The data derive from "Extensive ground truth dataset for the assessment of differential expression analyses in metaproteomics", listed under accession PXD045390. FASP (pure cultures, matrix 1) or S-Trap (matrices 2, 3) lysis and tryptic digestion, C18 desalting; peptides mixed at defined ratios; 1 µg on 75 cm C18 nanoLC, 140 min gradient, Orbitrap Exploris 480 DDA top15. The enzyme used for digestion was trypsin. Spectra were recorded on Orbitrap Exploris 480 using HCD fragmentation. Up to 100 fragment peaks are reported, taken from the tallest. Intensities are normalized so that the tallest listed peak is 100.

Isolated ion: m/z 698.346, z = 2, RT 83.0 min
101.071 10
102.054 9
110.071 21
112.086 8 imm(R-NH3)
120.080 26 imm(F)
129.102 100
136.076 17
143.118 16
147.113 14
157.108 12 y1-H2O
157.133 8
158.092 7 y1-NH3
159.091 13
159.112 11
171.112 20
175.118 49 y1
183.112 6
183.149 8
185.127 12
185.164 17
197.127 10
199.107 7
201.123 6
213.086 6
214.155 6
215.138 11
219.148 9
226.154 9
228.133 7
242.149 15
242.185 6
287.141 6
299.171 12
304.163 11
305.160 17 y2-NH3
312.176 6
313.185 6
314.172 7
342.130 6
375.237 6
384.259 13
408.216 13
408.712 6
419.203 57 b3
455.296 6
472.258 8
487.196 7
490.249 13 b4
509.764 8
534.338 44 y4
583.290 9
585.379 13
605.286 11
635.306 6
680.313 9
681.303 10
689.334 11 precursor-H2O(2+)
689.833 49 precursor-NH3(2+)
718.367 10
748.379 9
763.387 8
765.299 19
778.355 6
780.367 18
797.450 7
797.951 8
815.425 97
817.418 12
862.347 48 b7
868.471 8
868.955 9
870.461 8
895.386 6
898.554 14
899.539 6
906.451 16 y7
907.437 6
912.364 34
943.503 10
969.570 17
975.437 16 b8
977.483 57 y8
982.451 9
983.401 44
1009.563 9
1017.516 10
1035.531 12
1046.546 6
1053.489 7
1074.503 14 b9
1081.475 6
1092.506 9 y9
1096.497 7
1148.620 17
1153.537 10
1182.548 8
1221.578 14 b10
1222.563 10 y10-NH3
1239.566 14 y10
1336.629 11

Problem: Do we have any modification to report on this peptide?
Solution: Yes, the peptide is modified: carbamidomethylation on C6.

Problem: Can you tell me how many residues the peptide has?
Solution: 11 residues long.

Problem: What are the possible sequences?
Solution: RFDAPC[Carbamidomethyl]DLVFR (almost certain, 99%)
Further peaks fit a co-eluting peptide: GLAGLAFSDSGDER (2+, m/z 697.83): b2 at 171.112, b3 at 242.149, b4 at 299.171, y2 at 304.163, y7 at 765.299, y8 at 912.364, y9 at 983.401